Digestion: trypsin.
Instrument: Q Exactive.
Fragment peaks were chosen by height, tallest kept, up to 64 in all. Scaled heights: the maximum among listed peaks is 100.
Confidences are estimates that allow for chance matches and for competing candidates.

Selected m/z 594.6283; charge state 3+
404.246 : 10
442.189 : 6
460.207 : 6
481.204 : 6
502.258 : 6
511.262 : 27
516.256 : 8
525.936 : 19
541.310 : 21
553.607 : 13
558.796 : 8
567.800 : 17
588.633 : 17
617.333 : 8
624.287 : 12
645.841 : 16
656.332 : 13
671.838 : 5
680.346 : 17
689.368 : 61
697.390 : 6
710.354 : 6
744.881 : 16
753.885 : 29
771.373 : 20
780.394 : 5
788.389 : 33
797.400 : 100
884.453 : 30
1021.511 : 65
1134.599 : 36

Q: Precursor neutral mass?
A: 1780.863 Da, from (m/z − 1.00728) × 3.

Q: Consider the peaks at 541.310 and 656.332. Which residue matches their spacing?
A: The residue mass of aspartate (D) is 115.027, which matches the gap of 115.022.

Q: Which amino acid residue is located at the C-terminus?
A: Lysine, written K.

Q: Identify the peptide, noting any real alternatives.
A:
1) STSESGVIHLDDHGISK (confidence 99%)

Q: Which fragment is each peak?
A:
m/z 404.246: y_4
m/z 481.204: internal HLDD
m/z 502.258: y_9-H2O 2+
m/z 511.262: y_9 2+
m/z 541.310: y_5
m/z 558.796: y_10-H2O 2+
m/z 567.800: y_10 2+
m/z 588.633: precursor-H2O 3+
m/z 617.333: y_11 2+
m/z 645.841: y_12 2+
m/z 656.332: y_6
m/z 680.346: y_13-H2O 2+
m/z 689.368: y_13 2+
m/z 744.881: y_14-H2O 2+
m/z 753.885: y_14 2+
m/z 771.373: y_7
m/z 788.389: y_15-H2O 2+
m/z 797.400: y_15 2+
m/z 884.453: y_8
m/z 1021.511: y_9
m/z 1134.599: y_10

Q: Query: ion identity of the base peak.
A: The signal at m/z 797.400 corresponds to y_15 2+, namely the last 15 residues (SESGVIHLDDHGISK), charge 2+.

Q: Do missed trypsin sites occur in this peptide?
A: None were missed.

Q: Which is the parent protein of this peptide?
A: Probable dolichyl-diphosphooligosaccharide--protein glycosyltransferase subunit 3B (OST3B, Q9SYB5), residues 43 to 59; it is shared, with other genes numbering 2.

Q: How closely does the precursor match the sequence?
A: Since the calculated m/z is 594.6270, the error works out to +2.2 ppm.